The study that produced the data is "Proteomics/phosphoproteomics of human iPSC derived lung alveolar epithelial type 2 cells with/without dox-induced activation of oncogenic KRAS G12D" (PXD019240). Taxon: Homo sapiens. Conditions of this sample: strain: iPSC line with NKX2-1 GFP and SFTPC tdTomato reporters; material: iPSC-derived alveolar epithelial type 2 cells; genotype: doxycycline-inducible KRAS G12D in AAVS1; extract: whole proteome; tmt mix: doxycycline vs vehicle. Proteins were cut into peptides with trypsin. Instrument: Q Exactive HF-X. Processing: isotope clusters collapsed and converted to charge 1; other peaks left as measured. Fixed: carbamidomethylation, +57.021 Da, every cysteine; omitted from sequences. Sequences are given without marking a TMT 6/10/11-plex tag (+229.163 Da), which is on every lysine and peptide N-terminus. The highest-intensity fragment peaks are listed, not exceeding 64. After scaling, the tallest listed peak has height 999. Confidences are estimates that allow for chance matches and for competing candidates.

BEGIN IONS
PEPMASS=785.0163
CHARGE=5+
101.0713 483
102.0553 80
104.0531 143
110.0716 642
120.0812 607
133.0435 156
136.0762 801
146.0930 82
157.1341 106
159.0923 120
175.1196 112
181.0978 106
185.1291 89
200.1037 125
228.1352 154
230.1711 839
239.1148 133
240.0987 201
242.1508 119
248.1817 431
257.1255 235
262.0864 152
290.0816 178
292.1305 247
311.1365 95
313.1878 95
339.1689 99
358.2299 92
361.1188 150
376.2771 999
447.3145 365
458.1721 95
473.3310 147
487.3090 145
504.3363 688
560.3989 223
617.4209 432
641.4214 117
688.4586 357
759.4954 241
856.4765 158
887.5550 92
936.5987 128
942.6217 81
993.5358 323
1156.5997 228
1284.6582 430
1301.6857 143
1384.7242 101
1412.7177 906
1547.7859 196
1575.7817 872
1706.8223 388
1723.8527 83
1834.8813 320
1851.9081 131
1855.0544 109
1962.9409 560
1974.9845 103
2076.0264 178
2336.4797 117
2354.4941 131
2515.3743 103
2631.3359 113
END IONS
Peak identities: 376.2771 y1 | 504.3363 y2 | 617.4209 y3 | 688.4586 y4 | 759.4954 y5 | 887.5550 y6 | 358.2299 b1 | 856.4765 b5 | 993.5358 b6 | 1156.5997 b7 | 1284.6582 b8 | 1412.7177 b9 | 1575.7817 b10 | 1706.8223 b11 | 1834.8813 b12 | 1962.9409 b13 | 2076.0264 b14 | 487.3090 y2-NH3 | 1384.7242 a9 | 1547.7859 a10 | 157.1341 int(LA-CO) | 185.1291 int(LA) | 200.1037 int(AQ) | 228.1352 int(QV) | 242.1508 int(LQ) | 257.1255 int(QQ) | 292.1305 int(YQ) | 313.1878 int(QLA) | 101.0713 imm. Q | 102.0553 imm. E | 104.0531 imm. M | 110.0716 imm. H | 136.0762 imm. Y | 230.1711 intact tag
Top hit: QLQEQHYQQYMQQLYQVQLAQQQAALQK
Confidence in the match: 0.99
Mods: only the fixed ones
Elemental formula: C168[13C]8H276N46[15N]2O51S
Calculated monoisotopic mass: 3920.0409 Da
Intensity explained: 71%
Backbone bonds with an ion: 17 of 27
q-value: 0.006
Source protein: Golgi resident protein GCP60 (ACBD3, Q9H3P7)
Protein's organism: Homo sapiens